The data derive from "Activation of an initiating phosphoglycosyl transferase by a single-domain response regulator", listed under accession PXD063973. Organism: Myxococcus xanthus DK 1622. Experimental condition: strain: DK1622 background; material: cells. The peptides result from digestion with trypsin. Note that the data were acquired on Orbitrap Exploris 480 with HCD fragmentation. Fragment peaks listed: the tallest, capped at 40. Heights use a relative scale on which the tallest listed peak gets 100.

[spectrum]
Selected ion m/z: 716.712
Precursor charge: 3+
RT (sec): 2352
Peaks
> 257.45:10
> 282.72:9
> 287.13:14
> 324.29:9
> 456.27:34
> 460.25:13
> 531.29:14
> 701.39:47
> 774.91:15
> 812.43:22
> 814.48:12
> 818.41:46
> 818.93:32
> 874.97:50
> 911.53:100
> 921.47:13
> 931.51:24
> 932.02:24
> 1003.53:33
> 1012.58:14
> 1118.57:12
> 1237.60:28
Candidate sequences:
1. AAGSLLSDLAQSTPLGLAGVER + a sodium ion in place of a proton (+21.982 Da) (site open), very likely
From protein: Uncharacterized protein (MXAN_3953, Q1D5E0) | Protein's organism: Myxococcus xanthus | Neutral mass: 2147.114 Da
Fragment matches: 460.25 is y4, 531.29 is y5, 701.39 is y7, 814.48 is y8, 911.53 is y9, 456.27 is y9^2+, 1012.58 is y10, 774.91 is y15^2+, 818.41 is y16^2+, 874.97 is y17^2+, 931.51 is y18^2+, 1003.53 is y20^2+, 287.13 is b4, 921.47 is b10, 1237.60 is b13